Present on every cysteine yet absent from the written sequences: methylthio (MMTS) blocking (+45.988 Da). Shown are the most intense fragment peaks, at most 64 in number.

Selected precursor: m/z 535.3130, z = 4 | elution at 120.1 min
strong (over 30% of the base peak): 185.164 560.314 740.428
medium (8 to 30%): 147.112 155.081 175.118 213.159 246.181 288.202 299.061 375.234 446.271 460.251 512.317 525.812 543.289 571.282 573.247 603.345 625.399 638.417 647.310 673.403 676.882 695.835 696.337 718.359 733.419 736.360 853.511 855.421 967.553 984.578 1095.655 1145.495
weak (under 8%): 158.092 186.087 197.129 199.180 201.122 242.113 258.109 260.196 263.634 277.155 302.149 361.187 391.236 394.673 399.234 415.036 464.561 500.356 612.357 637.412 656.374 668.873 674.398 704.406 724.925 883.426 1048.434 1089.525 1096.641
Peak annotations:
m/z 175.118: y1
m/z 288.202: y2
m/z 375.234: y3
m/z 446.271: y4
m/z 560.314: y5
m/z 673.403: y6
m/z 399.234: b3
m/z 512.317: b4
m/z 625.399: b5
m/z 740.428: b6
m/z 853.511: b7
m/z 967.553: b8
m/z 1095.655: b9
m/z 612.357: b10^2+
m/z 676.882: b11^2+
m/z 733.419: b12^2+
m/z 158.092: y1-NH3
m/z 543.289: y5-NH3
m/z 656.374: y6-NH3
m/z 186.087: internal NA
m/z 201.122: internal SI
m/z 258.109: internal QE
Proposed peptides: {"LREILDLNKQELINASIR": "99%"}
PTMs: none; Elemental formula: C93H164N28O29; Calculated mass: 2137.2219 Da; Precursor mass error: +0.5 ppm; Bond coverage: 15 of 17; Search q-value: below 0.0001; Taxon: Saccharomyces cerevisiae; Observed mass: 2137.223 Da; Order not fixed by the main ion series: L1-E3

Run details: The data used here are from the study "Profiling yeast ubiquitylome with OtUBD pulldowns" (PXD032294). Sample source (organism): Saccharomyces cerevisiae. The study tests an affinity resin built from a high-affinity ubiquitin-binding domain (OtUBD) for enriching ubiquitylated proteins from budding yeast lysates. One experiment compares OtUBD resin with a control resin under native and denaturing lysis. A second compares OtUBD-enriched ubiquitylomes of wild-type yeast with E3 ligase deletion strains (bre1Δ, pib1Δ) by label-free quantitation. Sample details: material: whole cell lysate, affinity pulldown eluate; medium: YPD; time: mid-exponential phase. Digestion: trypsin. Source instrument: Q Exactive.